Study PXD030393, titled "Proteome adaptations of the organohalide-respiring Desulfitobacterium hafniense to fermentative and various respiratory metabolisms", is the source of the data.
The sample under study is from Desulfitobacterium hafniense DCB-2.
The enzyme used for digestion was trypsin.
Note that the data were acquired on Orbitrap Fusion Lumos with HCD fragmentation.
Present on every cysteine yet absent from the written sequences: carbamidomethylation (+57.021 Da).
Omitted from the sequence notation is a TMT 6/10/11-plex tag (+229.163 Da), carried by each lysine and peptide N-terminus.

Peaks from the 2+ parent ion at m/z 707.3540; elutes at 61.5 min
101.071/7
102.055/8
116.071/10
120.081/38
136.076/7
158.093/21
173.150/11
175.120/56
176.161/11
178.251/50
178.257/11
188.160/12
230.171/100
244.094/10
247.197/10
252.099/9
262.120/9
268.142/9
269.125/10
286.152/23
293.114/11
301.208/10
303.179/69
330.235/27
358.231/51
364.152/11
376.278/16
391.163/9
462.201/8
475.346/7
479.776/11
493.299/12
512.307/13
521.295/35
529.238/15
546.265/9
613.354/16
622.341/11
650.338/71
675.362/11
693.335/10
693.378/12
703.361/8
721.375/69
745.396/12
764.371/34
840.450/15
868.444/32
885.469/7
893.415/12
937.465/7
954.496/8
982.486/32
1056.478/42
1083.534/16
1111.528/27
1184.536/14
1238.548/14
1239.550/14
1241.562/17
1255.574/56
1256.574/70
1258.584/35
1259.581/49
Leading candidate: QYEAFNEQR [99%]
Modifications: only the fixed ones | Calculated monoisotopic mass: 1412.6887 Da | Share of listed intensity explained: 64% | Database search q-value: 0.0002 | From protein: Non-specific serine/threonine protein kinase (Dhaf_2499, B8FUB3) | Residues: 209-217 | Species: Desulfitobacterium hafniense | Order taken from the database: none
Fragment matches: imm. Q 101.071, imm. E 102.055, imm. F 120.081, imm. Y 136.076, y1-NH3+ 158.093, y1+ 175.120, whole tag 230.171, int. NE 244.094, int. FN 262.120, y2-NH3+ 286.152, int. YE 293.114, y2+ 303.179, a1+ 330.235, b1+ 358.231, int. YEA 364.152, int. FNE 391.163, int. EAFN 462.201, a2+ 493.299, b2+ 521.295, y4-NH3+ 529.238, y4+ 546.265, a3+ 622.341, b3+ 650.338, y5+ 693.335, a4+ 693.378, b4-H2O+ 703.361, b4+ 721.375, y6+ 764.371, a5+ 840.450, b5+ 868.444, y7+ 893.415, a6+ 954.496, b6+ 982.486, y8+ 1056.478, a7+ 1083.534, b7+ 1111.528